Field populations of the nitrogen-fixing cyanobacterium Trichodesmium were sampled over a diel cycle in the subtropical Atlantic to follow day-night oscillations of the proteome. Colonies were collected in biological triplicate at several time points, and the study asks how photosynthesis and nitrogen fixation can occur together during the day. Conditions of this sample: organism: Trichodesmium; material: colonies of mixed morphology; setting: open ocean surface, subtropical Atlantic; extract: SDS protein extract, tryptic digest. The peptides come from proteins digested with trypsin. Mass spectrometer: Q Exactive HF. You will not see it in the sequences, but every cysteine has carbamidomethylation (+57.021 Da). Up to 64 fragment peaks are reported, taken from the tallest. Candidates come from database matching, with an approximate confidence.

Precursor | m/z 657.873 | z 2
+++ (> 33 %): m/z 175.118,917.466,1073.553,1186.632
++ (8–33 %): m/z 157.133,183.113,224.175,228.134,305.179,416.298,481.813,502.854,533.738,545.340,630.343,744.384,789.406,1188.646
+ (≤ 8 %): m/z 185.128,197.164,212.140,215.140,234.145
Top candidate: KLGVQEDELKR
Certainty: very strong
Calculated mass: 1313.7303 Da; Intensity explained: 68%; Bonds covered: 7 of 10; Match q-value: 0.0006
Fragment annotation:
* 175.118 = y1
* 416.298 = y3
* 545.340 = y4
* 789.406 = y6
* 917.466 = y7
* 1073.553 = y9
* 1186.632 = y10
* 224.175 = b2-H2O
* 228.134 = int(VQ)